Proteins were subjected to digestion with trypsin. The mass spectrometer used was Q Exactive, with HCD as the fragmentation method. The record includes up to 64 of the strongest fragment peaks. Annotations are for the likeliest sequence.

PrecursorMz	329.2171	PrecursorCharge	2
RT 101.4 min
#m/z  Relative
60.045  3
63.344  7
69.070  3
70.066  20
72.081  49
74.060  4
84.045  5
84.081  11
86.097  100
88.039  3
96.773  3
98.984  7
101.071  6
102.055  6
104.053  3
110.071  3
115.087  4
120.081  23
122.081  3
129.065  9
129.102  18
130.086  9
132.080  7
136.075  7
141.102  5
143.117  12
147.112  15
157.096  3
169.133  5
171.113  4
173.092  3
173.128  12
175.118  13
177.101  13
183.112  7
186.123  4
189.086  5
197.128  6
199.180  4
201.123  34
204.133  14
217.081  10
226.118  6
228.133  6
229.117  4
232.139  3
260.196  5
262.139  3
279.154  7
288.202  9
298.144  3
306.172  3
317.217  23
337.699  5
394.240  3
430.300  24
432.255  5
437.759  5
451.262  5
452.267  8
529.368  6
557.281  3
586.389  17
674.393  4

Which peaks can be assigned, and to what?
{"y1": 147.112, "y2": 260.196, "y3": 317.217, "y4": 430.300, "y5": 529.368, "y6": 586.389, "b2": 129.065, "b3": 228.133, "y1-H2O": 129.102, "y1-NH3": 130.086, "a2": 101.071, "int LG-CO": 143.117, "int GV": 157.096, "int LG": 171.113, "immonium V": 72.081, "immonium K-NH3": 84.081, "immonium L/I": 86.097}

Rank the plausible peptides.
1) AGVLGLK	very high, 99%

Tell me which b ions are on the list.
b2 and b3.

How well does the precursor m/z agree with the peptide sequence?
Theory gives m/z 329.2183; the error is then -3.7 ppm.

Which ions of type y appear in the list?
y1, y2, y3, y4, y5 and y6.

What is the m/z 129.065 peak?
Ion b2 is the peak at m/z 129.065: the first 2 residues (AG), charge 1+.